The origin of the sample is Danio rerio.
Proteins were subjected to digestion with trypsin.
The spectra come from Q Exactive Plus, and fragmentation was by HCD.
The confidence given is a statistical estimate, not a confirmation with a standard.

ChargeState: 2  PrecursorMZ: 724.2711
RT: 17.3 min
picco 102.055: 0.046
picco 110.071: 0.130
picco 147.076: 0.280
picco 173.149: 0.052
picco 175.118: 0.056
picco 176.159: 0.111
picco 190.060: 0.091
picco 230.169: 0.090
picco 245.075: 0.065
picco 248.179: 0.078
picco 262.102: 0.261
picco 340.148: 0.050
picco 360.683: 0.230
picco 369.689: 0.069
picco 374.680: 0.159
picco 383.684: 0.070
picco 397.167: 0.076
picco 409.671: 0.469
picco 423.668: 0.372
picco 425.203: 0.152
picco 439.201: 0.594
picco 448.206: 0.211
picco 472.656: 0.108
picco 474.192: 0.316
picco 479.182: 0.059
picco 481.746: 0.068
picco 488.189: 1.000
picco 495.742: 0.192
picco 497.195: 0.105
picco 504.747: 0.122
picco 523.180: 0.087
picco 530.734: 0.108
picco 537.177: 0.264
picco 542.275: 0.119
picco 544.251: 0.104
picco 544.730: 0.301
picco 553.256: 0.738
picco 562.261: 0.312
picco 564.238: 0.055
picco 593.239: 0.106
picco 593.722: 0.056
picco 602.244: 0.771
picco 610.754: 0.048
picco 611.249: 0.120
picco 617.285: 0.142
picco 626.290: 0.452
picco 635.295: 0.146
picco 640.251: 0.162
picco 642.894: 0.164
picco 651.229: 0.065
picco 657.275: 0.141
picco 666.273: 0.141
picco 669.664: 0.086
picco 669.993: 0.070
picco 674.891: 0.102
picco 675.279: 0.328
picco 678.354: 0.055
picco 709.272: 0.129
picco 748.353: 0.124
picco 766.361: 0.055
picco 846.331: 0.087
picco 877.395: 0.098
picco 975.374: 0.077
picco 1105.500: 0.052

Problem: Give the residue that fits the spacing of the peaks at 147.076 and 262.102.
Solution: gap=115.026; residue=aspartate (D); residue mass=115.027

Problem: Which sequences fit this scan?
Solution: (+229.16)-S(+79.97)QDS(+79.97)HELDQ (very strong, 99%)

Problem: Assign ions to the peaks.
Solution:
  147.076 y1
  262.102 y2
  397.167 b1
  640.251 b3
  472.656 b5 2+
  537.177 b6 2+
  593.722 b7 2+
  651.229 b8 2+
  245.075 y2-NH3
  542.275 b3-H3PO4
  709.272 b4-H3PO4
  846.331 b5-H3PO4
  423.668 b5-H3PO4 2+
  975.374 b6-H3PO4
  488.189 b6-H3PO4 2+
  544.730 b7-H3PO4 2+
  602.244 b8-H3PO4 2+
  675.279 parent-H3PO4 2+
  102.055 immonium E
  110.071 immonium H
  230.169 whole tag

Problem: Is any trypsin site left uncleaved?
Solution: Missed sites: 0.

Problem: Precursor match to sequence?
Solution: Expected m/z 724.2707; deviation +0.6 ppm.

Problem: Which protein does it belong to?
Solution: Tyrosine aminotransferase (tat, A0A8N1TQ92), residues 460 to 468.